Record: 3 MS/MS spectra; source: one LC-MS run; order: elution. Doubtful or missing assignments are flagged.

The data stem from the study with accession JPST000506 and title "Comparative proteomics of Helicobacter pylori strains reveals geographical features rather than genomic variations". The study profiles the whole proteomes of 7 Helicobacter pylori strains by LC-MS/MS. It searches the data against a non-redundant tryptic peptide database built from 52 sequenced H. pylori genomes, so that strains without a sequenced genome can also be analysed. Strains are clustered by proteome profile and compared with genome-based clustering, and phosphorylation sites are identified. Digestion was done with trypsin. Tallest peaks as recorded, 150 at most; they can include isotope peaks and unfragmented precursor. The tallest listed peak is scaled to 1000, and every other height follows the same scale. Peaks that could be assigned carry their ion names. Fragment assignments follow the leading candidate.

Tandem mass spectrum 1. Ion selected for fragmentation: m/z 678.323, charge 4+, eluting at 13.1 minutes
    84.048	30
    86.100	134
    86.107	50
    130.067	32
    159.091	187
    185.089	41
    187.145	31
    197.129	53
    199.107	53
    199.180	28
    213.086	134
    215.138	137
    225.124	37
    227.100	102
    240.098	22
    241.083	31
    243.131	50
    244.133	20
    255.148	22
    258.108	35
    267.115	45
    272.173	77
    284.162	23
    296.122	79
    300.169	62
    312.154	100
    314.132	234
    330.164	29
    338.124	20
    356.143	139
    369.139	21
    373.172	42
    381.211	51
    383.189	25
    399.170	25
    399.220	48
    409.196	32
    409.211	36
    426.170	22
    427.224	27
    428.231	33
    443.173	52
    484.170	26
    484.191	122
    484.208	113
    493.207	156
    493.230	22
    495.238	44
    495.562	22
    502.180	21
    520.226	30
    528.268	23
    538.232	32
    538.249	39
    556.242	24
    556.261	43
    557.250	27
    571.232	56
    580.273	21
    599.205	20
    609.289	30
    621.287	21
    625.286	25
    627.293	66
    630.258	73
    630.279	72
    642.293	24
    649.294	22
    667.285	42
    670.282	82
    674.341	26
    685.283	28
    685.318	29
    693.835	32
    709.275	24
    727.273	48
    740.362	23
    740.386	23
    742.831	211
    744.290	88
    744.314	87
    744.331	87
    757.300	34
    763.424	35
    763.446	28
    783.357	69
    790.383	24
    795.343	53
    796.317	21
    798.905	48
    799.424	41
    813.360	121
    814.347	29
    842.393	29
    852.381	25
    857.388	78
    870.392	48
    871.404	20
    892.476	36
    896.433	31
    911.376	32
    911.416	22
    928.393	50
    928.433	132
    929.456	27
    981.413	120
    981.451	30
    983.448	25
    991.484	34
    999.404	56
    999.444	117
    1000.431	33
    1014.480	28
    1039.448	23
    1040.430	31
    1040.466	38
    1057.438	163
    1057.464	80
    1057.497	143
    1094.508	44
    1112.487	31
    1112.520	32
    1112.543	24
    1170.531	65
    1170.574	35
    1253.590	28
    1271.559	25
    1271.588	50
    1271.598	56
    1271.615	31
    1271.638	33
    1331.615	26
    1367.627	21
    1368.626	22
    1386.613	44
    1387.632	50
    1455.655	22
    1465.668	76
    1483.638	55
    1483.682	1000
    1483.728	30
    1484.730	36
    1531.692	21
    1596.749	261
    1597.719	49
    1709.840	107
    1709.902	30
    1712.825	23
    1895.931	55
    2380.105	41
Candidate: no reliable match
Precursor neutral mass: 2709.263 Da

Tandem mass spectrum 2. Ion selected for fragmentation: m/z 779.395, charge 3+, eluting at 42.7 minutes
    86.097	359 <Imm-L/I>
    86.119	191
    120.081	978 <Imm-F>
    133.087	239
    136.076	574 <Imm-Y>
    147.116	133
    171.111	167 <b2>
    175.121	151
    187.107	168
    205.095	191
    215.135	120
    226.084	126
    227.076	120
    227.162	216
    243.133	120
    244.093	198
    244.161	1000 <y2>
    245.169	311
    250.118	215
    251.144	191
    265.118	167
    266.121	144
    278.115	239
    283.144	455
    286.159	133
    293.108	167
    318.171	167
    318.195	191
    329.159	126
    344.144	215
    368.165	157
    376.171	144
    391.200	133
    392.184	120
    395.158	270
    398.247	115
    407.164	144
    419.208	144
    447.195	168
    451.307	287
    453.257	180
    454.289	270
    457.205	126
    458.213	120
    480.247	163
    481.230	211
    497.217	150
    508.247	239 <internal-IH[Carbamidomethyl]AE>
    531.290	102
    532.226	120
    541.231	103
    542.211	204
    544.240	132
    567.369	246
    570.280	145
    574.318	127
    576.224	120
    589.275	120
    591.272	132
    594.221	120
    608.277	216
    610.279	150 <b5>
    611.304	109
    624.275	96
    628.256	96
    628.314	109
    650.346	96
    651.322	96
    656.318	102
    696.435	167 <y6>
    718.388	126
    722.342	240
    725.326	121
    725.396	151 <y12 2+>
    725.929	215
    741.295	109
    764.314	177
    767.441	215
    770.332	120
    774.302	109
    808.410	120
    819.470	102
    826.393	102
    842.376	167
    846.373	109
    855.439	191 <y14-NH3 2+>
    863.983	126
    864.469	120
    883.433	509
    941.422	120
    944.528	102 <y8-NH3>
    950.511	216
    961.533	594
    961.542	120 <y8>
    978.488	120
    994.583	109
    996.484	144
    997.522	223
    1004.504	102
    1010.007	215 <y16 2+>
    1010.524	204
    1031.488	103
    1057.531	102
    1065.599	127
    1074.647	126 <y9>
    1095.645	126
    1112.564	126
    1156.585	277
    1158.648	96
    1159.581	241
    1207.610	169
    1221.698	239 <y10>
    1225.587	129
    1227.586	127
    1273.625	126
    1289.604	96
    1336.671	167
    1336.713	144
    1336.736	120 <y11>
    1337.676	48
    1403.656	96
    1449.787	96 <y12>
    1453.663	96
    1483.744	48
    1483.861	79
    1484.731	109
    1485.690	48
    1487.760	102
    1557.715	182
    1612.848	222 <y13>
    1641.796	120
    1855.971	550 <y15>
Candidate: LGFYENYLDFIH[Carbamidomethyl]AELPLPK
Confidence: medium, 70%
Competing matches: none of these [very low, 30%]
Precursor neutral mass: 2335.163 Da

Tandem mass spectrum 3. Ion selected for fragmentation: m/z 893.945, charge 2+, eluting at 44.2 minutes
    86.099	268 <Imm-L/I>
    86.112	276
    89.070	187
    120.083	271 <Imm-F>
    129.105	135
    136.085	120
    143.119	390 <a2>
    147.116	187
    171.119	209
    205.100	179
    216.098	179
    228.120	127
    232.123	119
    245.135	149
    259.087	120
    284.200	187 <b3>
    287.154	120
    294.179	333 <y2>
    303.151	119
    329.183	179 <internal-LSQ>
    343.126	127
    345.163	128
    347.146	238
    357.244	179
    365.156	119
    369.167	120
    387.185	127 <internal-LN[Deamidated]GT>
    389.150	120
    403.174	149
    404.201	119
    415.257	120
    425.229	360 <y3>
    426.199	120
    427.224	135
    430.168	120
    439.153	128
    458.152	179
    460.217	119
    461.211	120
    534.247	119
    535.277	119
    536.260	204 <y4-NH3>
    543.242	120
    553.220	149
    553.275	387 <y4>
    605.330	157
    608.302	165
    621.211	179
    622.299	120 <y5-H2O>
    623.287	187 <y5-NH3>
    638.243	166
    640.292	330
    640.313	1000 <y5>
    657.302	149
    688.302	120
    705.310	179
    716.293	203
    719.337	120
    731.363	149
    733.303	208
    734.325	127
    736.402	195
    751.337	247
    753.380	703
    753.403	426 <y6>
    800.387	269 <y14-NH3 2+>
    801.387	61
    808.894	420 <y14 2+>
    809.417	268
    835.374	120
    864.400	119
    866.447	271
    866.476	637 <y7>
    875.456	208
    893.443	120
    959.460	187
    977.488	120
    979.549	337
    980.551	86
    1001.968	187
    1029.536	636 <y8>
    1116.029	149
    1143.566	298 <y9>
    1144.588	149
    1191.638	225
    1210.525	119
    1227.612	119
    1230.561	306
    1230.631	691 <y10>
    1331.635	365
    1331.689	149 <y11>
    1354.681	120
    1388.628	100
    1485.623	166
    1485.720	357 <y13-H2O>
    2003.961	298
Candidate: GILN[Deamidated]GTSNYILSQMFK
Confidence: fairly high, 90%
Competing matches: none close
Elemental formula: C80H127N19O25S | Calculated monoisotopic mass: 1785.8971 Da | Matched intensity: 38% | Taxon: Helicobacter pylori | Precursor neutral mass: 1785.875 Da